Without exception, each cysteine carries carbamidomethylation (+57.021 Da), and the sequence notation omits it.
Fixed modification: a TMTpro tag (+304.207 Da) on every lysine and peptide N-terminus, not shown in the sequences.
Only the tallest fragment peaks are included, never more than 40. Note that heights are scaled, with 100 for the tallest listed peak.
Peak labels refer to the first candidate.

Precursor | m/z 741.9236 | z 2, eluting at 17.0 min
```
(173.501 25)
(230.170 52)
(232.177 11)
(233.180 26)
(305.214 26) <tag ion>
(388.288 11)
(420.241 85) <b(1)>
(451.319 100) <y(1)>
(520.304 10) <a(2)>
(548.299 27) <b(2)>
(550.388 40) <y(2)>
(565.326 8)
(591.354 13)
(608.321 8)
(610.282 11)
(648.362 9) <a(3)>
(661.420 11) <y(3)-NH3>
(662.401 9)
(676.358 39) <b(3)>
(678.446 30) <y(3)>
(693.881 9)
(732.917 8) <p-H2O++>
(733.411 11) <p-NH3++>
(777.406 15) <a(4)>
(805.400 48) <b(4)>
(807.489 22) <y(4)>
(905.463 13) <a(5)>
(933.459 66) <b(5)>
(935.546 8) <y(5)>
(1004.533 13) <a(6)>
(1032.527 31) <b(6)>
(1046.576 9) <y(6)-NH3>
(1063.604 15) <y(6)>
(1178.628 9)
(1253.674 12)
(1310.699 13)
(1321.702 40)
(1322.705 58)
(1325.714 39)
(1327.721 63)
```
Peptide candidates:
* DQQEQVK | 99%
Molecular formula: C51[13C]14H109N13[15N]4O21 | Precursor mass error: -0.6 ppm | Bonds covered: 6 of 6 | Neutral mass: 1481.833 Da | Order not fixed by the main ion series: none

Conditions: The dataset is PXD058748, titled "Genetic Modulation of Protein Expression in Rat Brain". Sample organism: Rattus norvegicus. Sample conditions: material: whole brain. Digestion was done with trypsin. Run on Orbitrap Fusion, fragmented with HCD.